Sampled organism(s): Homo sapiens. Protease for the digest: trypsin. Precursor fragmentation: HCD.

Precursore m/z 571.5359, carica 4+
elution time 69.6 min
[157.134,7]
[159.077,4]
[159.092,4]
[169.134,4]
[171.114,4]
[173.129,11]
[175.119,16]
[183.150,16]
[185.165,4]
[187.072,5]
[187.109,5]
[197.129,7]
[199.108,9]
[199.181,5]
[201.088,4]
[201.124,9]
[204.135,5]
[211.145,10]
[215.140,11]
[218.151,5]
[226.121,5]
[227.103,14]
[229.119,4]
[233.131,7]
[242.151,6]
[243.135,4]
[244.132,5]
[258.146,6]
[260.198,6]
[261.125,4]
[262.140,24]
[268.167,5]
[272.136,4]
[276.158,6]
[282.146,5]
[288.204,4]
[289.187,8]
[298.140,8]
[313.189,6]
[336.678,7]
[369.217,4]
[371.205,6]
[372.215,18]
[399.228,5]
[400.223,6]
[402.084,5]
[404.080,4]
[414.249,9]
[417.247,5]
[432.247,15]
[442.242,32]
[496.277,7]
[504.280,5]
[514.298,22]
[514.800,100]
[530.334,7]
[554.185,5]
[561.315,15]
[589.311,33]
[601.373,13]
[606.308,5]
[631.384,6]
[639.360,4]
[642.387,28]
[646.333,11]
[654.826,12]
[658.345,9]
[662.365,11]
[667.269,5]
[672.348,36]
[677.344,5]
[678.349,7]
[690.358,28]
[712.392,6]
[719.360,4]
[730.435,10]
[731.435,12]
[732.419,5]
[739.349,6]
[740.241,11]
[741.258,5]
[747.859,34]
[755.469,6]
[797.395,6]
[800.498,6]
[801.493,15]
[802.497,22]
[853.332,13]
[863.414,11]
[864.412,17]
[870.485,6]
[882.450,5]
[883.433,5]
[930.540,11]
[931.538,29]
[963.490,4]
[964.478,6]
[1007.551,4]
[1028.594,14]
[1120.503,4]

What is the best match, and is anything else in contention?
RDVAFTVGEGEDHDIPIGIDK
Chance of being right: 0.99
Could also be: n/a

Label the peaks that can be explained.
  262.140 y2
  432.247 y4
  642.387 y6
  755.469 y7
  1007.551 y9
  504.280 y9(2+)
  654.826 y12(2+)
  747.859 y14(2+)
  797.395 y15(2+)
  272.136 b2
  371.205 b3
  442.242 b4
  589.311 b5
  690.358 b6
  244.132 y2-H2O
  739.349 y14-NH3(2+)
  672.348 b6-H2O
  336.678 b6-H2O(2+)
  414.249 a4
  561.315 a5
  662.365 a6
  258.146 TVG internal
  268.167 PIG internal
  496.277 PIGID internal

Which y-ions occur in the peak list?
y2, y4, y6, y7, y9, y12, y14 and y15.

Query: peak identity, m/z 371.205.
It is b3 at m/z 371.205: the first 3 residues (RDV), charge 1+.

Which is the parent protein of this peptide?
Peptidyl-prolyl cis-trans isomerase FKBP5 (FKBP5, Q13451), residues 184 to 204.